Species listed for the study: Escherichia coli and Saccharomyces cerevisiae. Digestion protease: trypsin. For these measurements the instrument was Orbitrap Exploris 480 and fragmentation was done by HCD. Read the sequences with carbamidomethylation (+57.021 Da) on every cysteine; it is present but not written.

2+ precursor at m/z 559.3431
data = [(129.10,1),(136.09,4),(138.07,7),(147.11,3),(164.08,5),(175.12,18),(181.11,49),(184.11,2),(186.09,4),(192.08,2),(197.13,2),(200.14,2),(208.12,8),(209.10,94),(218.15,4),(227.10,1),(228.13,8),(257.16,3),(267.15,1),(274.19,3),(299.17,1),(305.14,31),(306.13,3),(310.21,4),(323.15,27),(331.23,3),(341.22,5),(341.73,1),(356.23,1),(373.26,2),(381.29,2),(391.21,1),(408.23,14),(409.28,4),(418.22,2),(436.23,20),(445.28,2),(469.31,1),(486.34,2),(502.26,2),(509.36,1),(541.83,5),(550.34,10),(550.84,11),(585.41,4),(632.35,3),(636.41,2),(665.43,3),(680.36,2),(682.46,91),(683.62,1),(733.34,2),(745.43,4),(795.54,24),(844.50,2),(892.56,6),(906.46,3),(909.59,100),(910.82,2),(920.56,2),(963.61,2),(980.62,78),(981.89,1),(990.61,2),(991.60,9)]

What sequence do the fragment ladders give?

The precursor at m/z 559.3431 with charge 2+ has a neutral mass of 1116.672 Da.

We read the y series from the C-terminus, starting from water plus a proton (19.018):
y1 175.12: +156.10 = R
y2 274.19: +99.07 = V
y3 373.26: +99.07 = V
y4 486.34: +113.08 = L/I
y5 585.41: +99.07 = V
y6 682.46: +97.05 = P
y7 795.54: +113.08 = L/I
y8 909.59: +114.05 = N
y9 980.62: +71.03 = A
Intact peptide (MH+) less the final y ion: 137.06 = H

From the N-terminus, the b series, with one proton (1.007) as its origin:
b2 209.10: +208.09 = possibly A + H
b3 323.15: +114.05 = N
b4 436.23: +113.08 = L/I
b6 632.35: +196.12 = possibly P + V
b7 745.43: +113.08 = L/I
b8 844.50: +99.07 = V
Subtract the last b ion from the whole peptide (MH+, less water): 255.17 = possibly R + V

The match is HANLPVLVVR (calculated mass 1116.677 Da). The steps do not tell L from I, so the letters chosen there are not shown by the ladders.

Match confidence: 99%
Fragment matches:
175.12 → y1
181.11 → a2
186.09 → AN internal
197.13 → PV internal
200.14 → NL-CO internal
209.10 → b2
228.13 → NL internal
257.16 → y2-NH3
267.15 → b5²⁺
274.19 → y2
299.17 → ANL internal
305.14 → b3-H2O
310.21 → LPV internal
323.15 → b3
341.73 → y6²⁺
356.23 → y3-NH3
373.26 → y3
408.23 → a4
409.28 → PVLV internal
418.22 → b4-H2O
436.23 → b4
469.31 → y4-NH3
486.34 → y4
550.34 → parent-H2O²⁺
550.84 → parent-H2O²⁺ isotope
585.41 → y5
632.35 → b6
665.43 → y6-NH3
682.46 → y6
745.43 → b7
795.54 → y7
844.50 → b8
892.56 → y8-NH3
909.59 → y8
980.62 → y9